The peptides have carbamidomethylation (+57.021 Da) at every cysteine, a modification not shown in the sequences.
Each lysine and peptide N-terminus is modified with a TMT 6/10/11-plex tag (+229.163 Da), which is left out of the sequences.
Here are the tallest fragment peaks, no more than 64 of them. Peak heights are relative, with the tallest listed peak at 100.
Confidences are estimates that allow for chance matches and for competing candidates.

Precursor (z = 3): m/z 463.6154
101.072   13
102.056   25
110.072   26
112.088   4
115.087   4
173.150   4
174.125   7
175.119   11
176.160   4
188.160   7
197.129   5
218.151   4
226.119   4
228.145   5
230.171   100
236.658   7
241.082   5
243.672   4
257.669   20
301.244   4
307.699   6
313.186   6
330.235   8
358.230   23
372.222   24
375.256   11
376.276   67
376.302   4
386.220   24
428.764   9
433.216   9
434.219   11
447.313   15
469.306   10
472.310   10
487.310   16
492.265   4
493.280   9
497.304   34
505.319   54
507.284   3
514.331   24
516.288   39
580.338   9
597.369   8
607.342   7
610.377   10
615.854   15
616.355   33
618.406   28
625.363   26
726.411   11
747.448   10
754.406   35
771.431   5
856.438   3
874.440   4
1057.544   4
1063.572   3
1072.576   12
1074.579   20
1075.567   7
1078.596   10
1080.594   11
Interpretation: QRQELEK
Confidence in the match: very strong
Chemical formula: C54[13C]8H107N15[15N]2O18 | Error: +3.9 ppm | Bond coverage: 6 of 6 | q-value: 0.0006
Peak assignments: 101.072 [Imm-Q], 102.056 [Imm-E], 112.088 [Imm-R-NH3], 230.171 [cleaved tag], 257.669 [b2(2+)], 313.186 [b3-NH3(2+)], 330.235 [a1], 358.230 [b1], 376.276 [y1], 386.220 [b4(2+)], 487.310 [y2-H2O], 497.304 [b2-NH3], 505.319 [y2], 507.284 [b6(2+)], 514.331 [b2], 618.406 [y3], 625.363 [b3-NH3], 747.448 [y4], 754.406 [b4-NH3], 771.431 [b4]

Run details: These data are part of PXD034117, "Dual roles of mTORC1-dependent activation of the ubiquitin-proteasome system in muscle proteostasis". The sample is from Mus musculus. The sample: material: skeletal muscle. Digestion of the proteins employed trypsin. Run on Q Exactive HF.